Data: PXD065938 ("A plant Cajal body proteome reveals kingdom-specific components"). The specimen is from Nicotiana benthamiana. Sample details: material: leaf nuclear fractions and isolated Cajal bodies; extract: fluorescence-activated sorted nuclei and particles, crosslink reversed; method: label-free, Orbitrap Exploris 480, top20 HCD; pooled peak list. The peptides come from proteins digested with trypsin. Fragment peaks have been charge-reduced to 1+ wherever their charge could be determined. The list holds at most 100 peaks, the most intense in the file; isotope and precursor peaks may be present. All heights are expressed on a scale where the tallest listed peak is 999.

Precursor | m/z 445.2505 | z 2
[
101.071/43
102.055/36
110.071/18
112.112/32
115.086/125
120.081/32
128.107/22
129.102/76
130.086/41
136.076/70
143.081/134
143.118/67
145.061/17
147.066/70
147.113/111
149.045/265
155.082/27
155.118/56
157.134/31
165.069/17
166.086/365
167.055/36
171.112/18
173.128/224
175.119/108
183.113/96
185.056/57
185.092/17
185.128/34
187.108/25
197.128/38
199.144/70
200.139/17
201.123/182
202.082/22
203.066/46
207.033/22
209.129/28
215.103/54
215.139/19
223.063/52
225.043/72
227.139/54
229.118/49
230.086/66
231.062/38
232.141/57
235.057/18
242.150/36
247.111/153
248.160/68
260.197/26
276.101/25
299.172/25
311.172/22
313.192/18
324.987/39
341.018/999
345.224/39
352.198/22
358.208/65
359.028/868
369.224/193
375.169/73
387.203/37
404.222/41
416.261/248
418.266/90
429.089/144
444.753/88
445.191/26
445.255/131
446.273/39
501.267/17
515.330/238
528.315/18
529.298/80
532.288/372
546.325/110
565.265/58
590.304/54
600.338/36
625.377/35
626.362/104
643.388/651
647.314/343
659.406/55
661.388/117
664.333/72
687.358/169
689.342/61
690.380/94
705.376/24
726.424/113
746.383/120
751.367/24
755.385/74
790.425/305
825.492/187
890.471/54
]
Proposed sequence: VM[Oxidation]QVALGR - almost certain, 99%
Modifications: oxidation on M2 | Molecular formula: C37H68N12O11S | Calculated monoisotopic mass: 888.4851 Da | Matched intensity: 23% | Cleavages seen: 7 of 7
Fragment assignments:
ion	m/z
y6	643.388
y7	790.425
y4	416.261
y5	515.330
b2	247.111
y7-CH4SO	726.424
y1	175.119
y6-NH3	626.362
b2-CH4SO	183.113
b3	375.169
y2	232.141
Imm-Q	101.071
y3	345.224
y7-NH3 2+	387.203
int ALG	242.150
int QVA	299.172
b3-CH4SO	311.172